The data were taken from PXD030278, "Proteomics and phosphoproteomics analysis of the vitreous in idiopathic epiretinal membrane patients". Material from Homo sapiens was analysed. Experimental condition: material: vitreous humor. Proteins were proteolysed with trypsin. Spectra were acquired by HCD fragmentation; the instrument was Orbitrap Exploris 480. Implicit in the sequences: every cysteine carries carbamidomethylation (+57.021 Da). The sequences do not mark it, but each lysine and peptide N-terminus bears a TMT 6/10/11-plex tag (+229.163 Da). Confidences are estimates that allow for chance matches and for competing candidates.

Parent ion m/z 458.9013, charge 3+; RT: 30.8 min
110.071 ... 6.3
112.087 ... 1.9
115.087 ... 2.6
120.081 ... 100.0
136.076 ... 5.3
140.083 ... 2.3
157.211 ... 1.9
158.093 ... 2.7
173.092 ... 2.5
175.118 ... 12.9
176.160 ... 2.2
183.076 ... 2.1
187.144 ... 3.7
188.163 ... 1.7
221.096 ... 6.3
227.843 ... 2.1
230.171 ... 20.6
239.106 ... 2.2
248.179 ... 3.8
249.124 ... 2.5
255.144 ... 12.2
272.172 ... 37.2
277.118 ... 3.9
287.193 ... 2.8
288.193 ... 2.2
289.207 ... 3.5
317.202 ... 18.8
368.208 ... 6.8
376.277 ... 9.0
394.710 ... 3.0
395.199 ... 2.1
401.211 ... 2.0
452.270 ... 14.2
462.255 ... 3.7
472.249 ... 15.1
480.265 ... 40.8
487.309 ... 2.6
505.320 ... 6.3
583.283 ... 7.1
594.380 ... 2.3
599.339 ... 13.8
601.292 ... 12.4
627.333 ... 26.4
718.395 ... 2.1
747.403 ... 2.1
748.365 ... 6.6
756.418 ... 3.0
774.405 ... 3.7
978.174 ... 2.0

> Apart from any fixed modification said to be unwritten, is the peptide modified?
None.

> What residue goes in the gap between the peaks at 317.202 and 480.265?
For a gap of 163.063, the match is tyrosine (Y), with residue mass 163.063.

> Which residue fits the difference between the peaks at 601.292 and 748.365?
The gap equals 147.073 and corresponds to phenylalanine (F), which has a residue mass of 147.068.

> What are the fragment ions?
120.08 → F immonium
480.27 → b2
272.17 → y2
627.33 → b3
230.17 → whole tag
317.20 → b1
472.25 → y4
452.27 → a2
599.34 → a3
175.12 → y1
601.29 → y5
255.14 → y2-NH3
583.28 → y5-H2O
748.37 → y6
136.08 → Y immonium
277.12 → internal FE
462.26 → b2-H2O
774.41 → b4
289.21 → a1
158.09 → y1-NH3
249.12 → internal FE-CO
401.21 → y3
112.09 → R-NH3 immonium

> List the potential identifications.
SYFFEAEPR
Confidence: 0.99
Alternative assignments: -

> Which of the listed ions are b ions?
b1, b2, b3 and b4.

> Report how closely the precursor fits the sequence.
+0.2 ppm, based on a calculated m/z of 458.9012.

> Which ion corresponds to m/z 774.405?
The peak at m/z 774.405 is the ion b4, which here means the first 4 residues (SYFF), charge 1+.